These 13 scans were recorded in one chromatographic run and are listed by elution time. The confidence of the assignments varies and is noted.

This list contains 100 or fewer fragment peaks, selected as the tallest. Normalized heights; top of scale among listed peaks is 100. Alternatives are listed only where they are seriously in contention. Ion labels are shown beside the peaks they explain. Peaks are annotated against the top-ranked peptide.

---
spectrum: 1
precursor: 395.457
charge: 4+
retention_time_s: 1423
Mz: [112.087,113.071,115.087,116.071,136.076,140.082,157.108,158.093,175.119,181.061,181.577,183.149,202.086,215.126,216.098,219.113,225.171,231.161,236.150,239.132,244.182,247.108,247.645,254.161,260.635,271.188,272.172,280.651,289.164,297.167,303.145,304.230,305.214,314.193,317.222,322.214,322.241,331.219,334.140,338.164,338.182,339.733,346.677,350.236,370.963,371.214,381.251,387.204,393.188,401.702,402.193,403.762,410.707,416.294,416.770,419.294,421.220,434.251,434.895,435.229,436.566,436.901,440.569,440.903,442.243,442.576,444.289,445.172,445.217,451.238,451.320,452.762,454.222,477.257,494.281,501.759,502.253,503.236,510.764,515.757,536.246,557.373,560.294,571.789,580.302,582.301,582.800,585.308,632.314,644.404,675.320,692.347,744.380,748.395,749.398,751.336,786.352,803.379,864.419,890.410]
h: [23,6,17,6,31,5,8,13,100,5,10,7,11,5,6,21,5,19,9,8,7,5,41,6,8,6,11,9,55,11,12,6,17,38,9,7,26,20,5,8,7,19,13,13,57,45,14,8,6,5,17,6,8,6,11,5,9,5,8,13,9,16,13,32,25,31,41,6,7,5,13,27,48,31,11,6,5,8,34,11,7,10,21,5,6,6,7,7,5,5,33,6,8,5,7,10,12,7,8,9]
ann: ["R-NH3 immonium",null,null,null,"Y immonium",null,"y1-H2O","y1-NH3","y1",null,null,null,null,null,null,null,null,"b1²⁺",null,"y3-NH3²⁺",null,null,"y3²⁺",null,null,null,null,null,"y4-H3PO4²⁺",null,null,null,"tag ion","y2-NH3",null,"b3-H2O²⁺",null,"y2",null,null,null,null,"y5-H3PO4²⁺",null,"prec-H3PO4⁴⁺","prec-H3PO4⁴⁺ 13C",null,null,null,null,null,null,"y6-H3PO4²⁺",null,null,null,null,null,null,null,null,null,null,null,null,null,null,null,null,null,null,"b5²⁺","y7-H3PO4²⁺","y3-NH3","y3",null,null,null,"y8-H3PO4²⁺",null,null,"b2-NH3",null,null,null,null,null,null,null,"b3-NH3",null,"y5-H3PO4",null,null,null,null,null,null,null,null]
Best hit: [TMTpro]-RLSQDT[Phospho]YRR
Estimated confidence: 99%
Calculated mass: 1577.8000 Da | Bond coverage: 5 of 8 | Protein's organism: Mus musculus

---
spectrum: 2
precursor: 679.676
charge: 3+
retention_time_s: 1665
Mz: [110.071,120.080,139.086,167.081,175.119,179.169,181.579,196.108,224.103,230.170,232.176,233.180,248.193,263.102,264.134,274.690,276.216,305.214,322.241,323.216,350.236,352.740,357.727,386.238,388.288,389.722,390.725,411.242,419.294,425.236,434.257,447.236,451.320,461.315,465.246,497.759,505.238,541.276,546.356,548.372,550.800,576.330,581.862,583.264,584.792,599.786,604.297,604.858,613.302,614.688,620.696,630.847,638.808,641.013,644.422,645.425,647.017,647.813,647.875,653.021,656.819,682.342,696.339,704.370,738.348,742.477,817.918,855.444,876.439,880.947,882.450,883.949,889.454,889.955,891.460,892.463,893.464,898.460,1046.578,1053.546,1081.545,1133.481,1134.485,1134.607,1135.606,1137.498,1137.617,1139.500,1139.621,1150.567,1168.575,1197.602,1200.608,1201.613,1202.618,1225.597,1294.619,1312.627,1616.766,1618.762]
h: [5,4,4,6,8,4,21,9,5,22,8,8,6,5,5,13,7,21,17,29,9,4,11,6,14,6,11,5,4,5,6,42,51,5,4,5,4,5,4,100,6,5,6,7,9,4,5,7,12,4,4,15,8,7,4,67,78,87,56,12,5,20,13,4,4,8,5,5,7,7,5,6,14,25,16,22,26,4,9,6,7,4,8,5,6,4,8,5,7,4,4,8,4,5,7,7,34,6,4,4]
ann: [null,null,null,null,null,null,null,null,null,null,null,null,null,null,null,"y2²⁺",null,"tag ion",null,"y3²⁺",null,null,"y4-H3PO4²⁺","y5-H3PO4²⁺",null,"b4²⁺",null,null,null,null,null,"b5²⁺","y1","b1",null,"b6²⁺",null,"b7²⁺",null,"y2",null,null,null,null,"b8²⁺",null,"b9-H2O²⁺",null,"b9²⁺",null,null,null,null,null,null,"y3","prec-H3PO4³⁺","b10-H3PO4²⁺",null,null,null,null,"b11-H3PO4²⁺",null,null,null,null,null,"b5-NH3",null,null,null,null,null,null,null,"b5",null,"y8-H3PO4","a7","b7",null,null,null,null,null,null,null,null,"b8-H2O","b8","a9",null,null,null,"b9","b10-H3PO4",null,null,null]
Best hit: [TMTpro]-RTSEDTSSGS[Phospho]PPK[TMTpro]
Estimated confidence: 99%
Calculated mass: 2036.0073 Da | Bond coverage: 10 of 12 | Protein's organism: Mus musculus

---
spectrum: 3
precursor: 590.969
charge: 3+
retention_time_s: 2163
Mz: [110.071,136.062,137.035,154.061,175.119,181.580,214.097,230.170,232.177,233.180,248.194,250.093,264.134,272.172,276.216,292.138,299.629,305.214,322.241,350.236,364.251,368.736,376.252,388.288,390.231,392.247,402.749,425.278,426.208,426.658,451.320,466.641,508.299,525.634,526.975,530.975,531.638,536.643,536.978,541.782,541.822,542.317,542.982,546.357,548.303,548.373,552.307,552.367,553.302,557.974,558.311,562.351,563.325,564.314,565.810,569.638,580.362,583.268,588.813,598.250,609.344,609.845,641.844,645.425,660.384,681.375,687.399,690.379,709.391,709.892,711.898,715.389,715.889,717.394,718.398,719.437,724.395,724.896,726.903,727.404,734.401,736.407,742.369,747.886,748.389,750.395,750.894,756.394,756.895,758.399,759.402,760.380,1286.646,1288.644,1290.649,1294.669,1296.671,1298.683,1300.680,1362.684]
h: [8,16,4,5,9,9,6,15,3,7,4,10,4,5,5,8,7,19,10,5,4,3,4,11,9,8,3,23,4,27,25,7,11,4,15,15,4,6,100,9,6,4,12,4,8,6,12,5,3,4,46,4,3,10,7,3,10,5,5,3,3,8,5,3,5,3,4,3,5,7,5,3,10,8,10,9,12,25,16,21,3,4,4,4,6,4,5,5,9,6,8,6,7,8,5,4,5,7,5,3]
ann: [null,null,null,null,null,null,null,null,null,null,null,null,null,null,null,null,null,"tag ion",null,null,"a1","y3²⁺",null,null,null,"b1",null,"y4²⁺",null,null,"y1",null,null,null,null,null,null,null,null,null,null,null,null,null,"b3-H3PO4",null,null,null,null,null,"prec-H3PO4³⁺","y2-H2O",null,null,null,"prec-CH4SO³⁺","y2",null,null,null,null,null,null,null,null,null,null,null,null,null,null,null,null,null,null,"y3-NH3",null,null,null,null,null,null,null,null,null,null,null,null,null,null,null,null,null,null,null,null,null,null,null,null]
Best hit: [TMTpro]-SSS[Phospho]M[Oxidation]EIREK[TMTpro]
Estimated confidence: 55%
Competing matches: [TMTpro]-SS[Phospho]SM[Oxidation]EIREK[TMTpro] - 40%
The fragments leave the site open.
Protein's organism: Mus musculus

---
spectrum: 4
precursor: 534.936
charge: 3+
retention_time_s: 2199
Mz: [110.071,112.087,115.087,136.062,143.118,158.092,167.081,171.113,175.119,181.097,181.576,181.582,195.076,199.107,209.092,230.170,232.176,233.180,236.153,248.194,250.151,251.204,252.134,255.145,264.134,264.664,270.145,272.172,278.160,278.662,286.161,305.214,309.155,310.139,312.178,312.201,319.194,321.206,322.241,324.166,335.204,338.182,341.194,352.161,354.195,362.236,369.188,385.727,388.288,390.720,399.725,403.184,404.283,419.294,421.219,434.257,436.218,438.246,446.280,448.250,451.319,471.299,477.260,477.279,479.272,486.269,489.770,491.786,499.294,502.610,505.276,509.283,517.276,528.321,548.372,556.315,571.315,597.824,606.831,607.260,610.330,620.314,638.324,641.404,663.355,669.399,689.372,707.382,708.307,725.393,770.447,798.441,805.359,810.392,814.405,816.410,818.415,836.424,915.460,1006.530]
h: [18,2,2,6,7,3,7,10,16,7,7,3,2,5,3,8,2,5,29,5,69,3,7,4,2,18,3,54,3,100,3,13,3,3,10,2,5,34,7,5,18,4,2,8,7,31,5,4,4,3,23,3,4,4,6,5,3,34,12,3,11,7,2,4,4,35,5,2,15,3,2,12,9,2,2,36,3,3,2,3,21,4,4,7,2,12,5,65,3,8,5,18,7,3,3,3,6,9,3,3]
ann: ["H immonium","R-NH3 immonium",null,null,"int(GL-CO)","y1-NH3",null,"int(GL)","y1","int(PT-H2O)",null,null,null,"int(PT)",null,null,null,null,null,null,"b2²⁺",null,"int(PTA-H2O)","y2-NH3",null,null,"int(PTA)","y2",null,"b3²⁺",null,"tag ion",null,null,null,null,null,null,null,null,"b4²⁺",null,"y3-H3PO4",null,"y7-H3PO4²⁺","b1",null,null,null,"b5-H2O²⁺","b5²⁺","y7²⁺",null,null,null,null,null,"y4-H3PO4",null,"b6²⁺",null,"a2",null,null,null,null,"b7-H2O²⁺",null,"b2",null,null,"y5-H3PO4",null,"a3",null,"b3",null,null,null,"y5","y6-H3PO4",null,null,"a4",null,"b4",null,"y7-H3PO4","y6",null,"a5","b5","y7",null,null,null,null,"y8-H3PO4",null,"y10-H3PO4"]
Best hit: [TMTpro]-GHGLEPTAPS[Phospho]PR
Estimated confidence: 99%
Calculated mass: 1601.7888 Da | Bond coverage: 9 of 11 | Protein's organism: Mus musculus

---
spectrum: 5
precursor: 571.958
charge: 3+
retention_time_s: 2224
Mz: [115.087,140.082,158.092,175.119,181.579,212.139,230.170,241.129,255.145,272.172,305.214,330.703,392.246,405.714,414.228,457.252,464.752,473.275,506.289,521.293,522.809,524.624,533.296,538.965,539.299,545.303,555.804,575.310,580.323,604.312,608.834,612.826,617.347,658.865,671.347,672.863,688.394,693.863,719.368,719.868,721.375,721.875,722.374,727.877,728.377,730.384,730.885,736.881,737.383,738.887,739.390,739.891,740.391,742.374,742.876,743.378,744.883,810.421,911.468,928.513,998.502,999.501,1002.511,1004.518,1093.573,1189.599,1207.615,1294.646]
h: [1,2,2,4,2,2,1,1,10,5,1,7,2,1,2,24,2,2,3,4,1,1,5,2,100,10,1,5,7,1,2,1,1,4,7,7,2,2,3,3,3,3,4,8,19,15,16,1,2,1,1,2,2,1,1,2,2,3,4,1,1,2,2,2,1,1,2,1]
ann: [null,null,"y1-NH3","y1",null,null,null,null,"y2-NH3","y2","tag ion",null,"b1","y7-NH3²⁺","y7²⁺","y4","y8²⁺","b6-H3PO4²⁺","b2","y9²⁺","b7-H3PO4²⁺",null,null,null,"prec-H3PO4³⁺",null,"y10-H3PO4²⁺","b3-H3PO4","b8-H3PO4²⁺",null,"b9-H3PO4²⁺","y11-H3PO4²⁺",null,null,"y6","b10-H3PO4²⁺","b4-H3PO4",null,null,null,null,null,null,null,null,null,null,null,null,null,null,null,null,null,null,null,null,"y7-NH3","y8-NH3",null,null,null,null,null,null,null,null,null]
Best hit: [TMTpro]-SNS[Phospho]LTRVDGQPR
Estimated confidence: 99%
Calculated mass: 1712.8532 Da | Bond coverage: 9 of 11 | Protein's organism: Mus musculus

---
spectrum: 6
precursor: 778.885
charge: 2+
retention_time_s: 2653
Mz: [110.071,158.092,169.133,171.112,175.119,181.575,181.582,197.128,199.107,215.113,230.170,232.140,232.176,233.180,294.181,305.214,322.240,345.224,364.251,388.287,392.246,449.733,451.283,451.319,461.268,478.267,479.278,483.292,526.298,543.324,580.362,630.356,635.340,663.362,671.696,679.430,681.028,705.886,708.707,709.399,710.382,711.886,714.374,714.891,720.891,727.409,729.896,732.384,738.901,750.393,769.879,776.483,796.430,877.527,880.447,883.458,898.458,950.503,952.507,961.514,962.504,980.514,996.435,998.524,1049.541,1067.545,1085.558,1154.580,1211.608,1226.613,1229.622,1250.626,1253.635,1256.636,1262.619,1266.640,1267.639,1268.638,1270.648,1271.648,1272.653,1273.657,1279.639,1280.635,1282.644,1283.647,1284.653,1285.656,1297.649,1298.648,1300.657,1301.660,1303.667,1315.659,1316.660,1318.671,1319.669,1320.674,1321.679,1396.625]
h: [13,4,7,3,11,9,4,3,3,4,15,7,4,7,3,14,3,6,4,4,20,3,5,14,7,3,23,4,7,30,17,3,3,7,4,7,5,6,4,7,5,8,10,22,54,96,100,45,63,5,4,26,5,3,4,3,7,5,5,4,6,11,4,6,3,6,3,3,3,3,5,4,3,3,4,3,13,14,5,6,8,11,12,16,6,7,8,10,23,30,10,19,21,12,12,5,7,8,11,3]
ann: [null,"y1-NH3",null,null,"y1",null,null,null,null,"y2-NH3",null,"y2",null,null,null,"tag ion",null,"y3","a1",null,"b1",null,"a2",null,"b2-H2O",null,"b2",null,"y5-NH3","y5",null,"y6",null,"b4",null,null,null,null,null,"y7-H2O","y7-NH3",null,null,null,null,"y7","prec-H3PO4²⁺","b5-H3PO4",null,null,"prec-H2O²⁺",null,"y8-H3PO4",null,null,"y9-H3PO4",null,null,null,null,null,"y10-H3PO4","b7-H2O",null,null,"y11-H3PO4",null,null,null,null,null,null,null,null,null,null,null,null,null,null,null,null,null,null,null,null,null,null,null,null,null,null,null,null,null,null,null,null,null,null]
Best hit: [TMTpro]-SSPSS[Phospho]PSPTLGR
Estimated confidence: 99%
Calculated mass: 1555.7568 Da | Bond coverage: 9 of 11 | Protein's organism: Mus musculus

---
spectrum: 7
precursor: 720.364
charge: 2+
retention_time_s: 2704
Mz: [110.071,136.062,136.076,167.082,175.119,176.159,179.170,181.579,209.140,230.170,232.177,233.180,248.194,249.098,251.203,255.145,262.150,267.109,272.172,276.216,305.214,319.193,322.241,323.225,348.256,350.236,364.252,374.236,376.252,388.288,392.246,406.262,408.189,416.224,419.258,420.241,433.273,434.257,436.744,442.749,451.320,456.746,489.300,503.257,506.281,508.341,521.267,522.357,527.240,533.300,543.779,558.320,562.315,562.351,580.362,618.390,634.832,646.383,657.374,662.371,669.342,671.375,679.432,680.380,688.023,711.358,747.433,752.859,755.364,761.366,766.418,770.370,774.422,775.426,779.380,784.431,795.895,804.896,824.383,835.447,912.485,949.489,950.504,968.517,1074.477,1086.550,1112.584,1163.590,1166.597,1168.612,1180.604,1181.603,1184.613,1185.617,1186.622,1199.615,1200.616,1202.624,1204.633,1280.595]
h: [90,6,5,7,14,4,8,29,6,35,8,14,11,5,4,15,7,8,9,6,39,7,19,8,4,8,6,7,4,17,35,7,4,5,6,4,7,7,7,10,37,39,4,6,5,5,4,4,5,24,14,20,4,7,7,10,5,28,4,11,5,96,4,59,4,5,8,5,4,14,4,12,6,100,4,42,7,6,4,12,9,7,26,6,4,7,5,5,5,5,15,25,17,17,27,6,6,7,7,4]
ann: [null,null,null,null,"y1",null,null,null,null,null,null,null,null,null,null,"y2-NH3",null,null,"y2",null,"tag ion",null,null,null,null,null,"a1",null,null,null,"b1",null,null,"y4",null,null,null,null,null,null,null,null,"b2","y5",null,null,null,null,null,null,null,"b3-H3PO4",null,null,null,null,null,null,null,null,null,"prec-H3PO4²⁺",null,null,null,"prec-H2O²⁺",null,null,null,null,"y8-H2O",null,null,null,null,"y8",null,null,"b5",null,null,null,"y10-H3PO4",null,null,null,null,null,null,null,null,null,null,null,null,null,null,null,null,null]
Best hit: [TMTpro]-SPS[Phospho]PALSGSPR
Estimated confidence: 99%
Calculated mass: 1438.7142 Da | Bond coverage: 8 of 10 | Protein's organism: Mus musculus

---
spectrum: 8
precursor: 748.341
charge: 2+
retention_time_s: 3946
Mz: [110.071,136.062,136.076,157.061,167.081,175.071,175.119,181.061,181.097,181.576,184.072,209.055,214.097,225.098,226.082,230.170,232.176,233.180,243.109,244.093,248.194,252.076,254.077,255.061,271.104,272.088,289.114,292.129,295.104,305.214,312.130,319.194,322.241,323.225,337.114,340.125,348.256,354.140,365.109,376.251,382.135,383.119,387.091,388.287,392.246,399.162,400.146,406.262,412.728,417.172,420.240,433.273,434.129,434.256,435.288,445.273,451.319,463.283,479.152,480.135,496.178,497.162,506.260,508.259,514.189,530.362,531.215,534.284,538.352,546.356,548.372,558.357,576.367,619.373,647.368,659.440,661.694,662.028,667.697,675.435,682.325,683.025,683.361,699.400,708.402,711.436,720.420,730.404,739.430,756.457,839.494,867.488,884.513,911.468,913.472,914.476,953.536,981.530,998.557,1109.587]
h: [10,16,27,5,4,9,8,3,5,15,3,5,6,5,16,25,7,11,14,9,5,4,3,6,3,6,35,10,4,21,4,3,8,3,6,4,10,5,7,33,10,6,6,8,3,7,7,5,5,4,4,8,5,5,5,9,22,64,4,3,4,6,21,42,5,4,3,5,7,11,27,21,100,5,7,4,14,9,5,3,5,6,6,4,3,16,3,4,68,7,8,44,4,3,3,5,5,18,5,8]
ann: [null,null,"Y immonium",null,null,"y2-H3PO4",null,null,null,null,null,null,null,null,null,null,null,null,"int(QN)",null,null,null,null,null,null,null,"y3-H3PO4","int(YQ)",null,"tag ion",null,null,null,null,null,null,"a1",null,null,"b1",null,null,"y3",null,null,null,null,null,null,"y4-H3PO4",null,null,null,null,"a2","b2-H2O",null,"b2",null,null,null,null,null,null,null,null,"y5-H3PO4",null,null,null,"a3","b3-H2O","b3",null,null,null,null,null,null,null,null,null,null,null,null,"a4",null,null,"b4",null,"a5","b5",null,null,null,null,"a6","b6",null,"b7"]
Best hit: [TMTpro]-ASIYQNQNS[Phospho]S
Estimated confidence: 75%
Competing matches: [TMTpro]-ASIYQNQNSS[Phospho] - 20%
The fragments leave the site open.
Protein's organism: Mus musculus

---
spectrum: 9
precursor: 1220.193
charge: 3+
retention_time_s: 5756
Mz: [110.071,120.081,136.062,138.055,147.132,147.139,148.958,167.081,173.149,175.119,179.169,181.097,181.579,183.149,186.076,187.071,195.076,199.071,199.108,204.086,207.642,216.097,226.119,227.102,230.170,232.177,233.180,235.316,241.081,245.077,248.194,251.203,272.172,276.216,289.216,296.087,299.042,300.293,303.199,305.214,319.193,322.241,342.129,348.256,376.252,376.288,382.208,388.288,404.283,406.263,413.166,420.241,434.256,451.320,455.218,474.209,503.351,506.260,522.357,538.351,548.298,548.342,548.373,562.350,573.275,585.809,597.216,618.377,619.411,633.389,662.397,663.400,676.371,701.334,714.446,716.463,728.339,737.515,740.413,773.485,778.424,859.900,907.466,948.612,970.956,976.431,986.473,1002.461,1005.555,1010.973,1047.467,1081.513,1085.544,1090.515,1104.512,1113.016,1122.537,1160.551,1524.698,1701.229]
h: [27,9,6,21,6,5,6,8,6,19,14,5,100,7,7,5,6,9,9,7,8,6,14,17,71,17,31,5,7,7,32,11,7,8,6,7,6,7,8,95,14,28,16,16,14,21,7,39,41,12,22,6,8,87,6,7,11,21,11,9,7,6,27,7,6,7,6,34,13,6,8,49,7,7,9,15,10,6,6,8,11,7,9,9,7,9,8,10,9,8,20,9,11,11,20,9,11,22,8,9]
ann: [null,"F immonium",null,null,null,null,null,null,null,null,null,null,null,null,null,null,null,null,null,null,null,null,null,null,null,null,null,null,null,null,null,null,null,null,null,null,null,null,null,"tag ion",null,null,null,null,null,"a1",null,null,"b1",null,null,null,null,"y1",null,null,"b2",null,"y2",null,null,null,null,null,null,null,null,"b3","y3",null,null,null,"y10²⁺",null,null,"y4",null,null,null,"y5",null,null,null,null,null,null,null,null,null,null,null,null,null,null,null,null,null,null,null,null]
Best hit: [TMTpro]-VVDY[Phospho]S[Phospho]QFQESDDADEDYGRDSGPPAK[TMTpro]
Estimated confidence: 55%
Competing matches: [TMTpro]-VVDYS[Phospho]QFQES[Phospho]DDADEDYGRDSGPPAK[TMTpro] - 10%; [TMTpro]-VVDY[Phospho]SQFQES[Phospho]DDADEDYGRDSGPPAK[TMTpro] - 10%; [TMTpro]-VVDY[Phospho]SQFQESDDADEDY[Phospho]GRDSGPPAK[TMTpro] - 5%
The fragments leave the site open.

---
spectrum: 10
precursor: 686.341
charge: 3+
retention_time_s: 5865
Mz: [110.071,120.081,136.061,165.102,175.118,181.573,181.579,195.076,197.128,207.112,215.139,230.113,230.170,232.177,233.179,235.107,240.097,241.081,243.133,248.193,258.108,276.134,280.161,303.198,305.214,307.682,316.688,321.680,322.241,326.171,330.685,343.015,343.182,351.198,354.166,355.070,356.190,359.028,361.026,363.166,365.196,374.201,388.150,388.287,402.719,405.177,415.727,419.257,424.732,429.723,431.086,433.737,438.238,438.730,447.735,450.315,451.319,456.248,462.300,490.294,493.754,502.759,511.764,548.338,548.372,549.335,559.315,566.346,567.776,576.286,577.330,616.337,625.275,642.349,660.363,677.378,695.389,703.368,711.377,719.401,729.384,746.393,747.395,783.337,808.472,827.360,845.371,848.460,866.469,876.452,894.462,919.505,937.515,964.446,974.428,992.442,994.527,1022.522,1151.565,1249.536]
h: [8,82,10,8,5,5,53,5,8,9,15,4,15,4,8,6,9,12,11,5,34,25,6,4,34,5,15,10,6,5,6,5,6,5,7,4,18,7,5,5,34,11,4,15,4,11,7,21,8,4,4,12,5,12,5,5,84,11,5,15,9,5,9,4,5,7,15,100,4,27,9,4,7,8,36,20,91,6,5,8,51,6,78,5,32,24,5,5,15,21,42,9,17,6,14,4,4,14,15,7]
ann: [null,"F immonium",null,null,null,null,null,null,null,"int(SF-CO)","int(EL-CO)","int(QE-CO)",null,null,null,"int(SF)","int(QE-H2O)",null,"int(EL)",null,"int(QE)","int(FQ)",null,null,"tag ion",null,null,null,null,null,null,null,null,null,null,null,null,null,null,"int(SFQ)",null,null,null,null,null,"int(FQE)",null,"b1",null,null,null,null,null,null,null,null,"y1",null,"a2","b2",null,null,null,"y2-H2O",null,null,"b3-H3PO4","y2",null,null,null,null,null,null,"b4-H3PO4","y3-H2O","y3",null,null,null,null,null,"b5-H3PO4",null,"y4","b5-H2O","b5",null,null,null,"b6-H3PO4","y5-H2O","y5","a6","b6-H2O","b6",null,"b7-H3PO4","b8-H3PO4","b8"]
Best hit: [TMTpro]-NAS[Phospho]TSFQELEDK[TMTpro]
Estimated confidence: 85%
Competing matches: [TMTpro]-NAST[Phospho]SFQELEDK[TMTpro] - 10%
The fragments leave the site open.
Calculated mass: 2056.0011 Da | Bond coverage: 9 of 11 | Protein's organism: Mus musculus

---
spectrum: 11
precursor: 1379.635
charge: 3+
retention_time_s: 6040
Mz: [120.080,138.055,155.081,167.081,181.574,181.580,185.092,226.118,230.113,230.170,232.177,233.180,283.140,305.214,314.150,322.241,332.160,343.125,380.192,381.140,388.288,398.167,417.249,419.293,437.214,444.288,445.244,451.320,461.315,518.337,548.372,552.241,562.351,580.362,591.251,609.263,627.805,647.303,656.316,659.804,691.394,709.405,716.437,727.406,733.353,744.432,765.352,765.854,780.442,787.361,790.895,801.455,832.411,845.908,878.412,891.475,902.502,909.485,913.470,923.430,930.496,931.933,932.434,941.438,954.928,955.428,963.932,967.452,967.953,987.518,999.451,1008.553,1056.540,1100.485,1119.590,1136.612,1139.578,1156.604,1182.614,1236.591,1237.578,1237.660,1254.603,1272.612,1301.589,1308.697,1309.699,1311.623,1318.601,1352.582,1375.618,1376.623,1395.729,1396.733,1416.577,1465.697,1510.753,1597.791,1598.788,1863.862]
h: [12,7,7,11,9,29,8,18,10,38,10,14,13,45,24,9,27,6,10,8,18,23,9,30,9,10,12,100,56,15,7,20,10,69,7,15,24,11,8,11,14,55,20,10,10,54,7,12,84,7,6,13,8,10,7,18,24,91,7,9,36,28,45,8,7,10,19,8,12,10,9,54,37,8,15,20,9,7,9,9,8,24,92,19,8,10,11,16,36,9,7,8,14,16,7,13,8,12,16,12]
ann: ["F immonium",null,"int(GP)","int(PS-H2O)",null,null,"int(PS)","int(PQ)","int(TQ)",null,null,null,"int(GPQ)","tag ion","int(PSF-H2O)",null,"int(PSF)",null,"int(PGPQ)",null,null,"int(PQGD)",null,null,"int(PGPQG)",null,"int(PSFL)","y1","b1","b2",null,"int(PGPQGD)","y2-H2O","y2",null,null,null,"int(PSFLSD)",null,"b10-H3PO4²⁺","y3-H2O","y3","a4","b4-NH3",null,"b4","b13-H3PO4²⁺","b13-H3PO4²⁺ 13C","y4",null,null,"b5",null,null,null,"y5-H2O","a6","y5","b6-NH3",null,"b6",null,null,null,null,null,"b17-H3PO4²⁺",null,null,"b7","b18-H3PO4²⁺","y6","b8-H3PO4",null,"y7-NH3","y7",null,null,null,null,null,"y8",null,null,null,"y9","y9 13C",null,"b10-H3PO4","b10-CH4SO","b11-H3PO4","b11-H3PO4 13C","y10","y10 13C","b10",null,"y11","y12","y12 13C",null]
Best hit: [TMTpro]-RGPEGEGS[Phospho]M[Oxidation]DGPGPQGDAPSFLSDSATQVEAEEK[TMTpro]
Estimated confidence: 99%
Calculated mass: 4135.8815 Da | Bond coverage: 19 of 33 | Protein's organism: Mus musculus

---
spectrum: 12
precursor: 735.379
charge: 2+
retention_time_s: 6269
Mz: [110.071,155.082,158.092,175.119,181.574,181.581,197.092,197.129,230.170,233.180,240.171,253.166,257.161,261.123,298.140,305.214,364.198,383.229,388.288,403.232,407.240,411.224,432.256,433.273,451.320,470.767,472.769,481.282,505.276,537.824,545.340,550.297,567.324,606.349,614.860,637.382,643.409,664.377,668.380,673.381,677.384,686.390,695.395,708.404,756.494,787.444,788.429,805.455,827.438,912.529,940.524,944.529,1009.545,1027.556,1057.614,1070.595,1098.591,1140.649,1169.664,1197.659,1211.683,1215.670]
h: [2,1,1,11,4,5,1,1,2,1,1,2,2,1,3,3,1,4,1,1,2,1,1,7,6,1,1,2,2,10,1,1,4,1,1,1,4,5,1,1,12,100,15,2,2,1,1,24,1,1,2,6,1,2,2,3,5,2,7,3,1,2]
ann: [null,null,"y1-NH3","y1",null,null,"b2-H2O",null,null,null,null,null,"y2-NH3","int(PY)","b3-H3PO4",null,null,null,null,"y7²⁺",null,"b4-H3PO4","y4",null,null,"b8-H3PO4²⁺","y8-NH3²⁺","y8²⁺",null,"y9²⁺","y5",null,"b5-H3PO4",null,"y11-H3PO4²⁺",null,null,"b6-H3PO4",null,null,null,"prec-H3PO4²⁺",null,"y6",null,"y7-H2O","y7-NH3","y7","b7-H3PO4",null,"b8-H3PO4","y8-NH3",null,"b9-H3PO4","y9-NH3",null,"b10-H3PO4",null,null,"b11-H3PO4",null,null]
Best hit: [Acetyl]-TAT[Phospho]LRPYLSAVR
Estimated confidence: 85%
Competing matches: [Acetyl]-T[Phospho]ATLRPYLSAVR - 15%
The fragments leave the site open.
Calculated mass: 1468.7439 Da | Bond coverage: 7 of 11 | Protein's organism: Mus musculus

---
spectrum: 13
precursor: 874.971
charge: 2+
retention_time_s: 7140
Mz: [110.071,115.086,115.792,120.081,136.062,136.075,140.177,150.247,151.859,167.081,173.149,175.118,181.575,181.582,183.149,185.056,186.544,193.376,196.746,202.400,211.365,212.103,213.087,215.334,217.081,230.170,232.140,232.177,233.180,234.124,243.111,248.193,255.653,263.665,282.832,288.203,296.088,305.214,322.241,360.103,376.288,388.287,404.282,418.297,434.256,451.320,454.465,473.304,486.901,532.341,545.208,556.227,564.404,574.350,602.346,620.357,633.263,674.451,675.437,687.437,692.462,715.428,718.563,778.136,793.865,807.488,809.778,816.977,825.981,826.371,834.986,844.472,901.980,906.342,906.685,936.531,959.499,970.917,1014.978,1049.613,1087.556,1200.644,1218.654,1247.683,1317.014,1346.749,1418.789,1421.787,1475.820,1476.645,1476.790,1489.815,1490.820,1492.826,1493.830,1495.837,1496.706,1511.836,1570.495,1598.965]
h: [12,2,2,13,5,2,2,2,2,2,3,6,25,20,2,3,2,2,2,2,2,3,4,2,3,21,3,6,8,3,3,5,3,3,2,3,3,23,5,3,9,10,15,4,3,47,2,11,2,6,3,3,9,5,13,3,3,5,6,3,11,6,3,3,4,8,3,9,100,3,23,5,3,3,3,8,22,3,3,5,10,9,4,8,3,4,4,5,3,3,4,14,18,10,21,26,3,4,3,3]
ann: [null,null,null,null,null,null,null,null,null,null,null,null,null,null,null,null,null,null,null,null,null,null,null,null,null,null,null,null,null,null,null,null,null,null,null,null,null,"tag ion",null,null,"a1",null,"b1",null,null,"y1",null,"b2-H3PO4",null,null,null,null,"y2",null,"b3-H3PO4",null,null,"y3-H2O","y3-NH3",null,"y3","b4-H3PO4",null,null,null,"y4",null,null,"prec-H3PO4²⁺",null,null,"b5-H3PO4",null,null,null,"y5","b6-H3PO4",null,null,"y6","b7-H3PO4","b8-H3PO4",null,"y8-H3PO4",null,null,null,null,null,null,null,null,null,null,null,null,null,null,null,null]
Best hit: [TMTpro]-VS[Phospho]EIEDQLK[TMTpro]
Estimated confidence: 99%
Calculated mass: 1747.9254 Da | Bond coverage: 7 of 8 | Protein's organism: Mus musculus

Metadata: This sample is of Mus musculus origin. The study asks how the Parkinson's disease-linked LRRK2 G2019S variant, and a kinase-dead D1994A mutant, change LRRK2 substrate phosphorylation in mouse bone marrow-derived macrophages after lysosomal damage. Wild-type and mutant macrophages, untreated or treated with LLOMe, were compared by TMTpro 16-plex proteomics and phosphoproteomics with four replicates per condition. Conditions of this sample: material: bone marrow-derived macrophages. Protease: trypsin. MS2 spectra: HCD, acquired on Orbitrap Eclipse.